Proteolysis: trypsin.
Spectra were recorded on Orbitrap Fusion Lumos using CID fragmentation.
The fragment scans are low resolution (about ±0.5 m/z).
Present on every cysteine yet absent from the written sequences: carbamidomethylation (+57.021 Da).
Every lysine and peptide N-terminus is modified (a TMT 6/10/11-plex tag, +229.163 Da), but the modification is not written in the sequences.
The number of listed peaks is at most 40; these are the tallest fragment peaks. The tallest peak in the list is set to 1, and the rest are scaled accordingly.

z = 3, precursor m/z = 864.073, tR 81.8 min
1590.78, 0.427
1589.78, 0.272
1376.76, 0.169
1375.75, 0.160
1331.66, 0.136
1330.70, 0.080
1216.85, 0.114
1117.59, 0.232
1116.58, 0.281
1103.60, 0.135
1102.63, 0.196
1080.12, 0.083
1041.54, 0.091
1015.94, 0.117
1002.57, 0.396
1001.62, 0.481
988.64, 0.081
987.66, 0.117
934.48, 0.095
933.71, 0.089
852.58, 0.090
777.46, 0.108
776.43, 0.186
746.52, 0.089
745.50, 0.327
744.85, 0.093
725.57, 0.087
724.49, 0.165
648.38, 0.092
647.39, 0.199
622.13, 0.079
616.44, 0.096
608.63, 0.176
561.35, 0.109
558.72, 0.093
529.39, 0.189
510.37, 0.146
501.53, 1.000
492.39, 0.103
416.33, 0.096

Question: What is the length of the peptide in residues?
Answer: 20 residues.

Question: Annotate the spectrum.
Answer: 510.37 = y4; 647.39 = y5; 776.43 = y6; 1001.62 = y8; 1116.58 = y9; 608.63 = y10++; 1330.70 = y11; 744.85 = y13++; 416.33 = b1; 529.39 = b2; 616.44 = b3; 745.50 = b4; 987.66 = b6; 1102.63 = b7; 1375.75 = b10; 1589.78 = b12; 492.39 = y4-H2O; 622.13 = b9-H2O++; 501.53 = y8++ or a2; 648.38 = y5 13C; 746.52 = b4 13C; 777.46 = y6 13C; 988.64 = b6 13C; 1103.60 = b7 13C; 1117.59 = y9 13C; 1376.76 = b10 13C

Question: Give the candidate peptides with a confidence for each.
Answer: WISENQDSADVDPQEHSFTR (confident)

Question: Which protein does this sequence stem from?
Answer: Probable E3 ubiquitin-protein ligase HERC1 (HERC1, Q15751), residues 1326 to 1345.

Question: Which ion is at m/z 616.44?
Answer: That peak, m/z 616.44, is b3: the first 3 residues (WIS), charge 1+.

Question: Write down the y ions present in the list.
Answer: y4, y5, y6, y8, y9, y10, y11 and y13.

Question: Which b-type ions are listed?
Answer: b1, b2, b3, b4, b6, b7, b10 and b12.